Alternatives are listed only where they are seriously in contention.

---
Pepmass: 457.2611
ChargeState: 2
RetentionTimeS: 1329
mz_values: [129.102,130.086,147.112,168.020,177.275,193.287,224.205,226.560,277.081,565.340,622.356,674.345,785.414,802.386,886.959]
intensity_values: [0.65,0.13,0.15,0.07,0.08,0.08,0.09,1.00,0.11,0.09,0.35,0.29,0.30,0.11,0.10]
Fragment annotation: y1-18 129.102; y1-17 130.086; y1 147.112; y5 622.356; y6 785.414
Shortlist: {"KYQFTVK": 0.55, "KYTFNLK": 0.20, "KYISQFK": 0.15, "KYFGGTLK": 0.05}
Neutral mass: 912.508 Da

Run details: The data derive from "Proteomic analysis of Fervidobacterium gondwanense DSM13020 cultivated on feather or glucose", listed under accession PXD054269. Organism of origin: Fervidobacterium gondwanense DSM 13020. The sample: strain: DSM 13020; genome: CP126501. The sample was digested using trypsin. Mass spectrometer used: Orbitrap Exploris 480.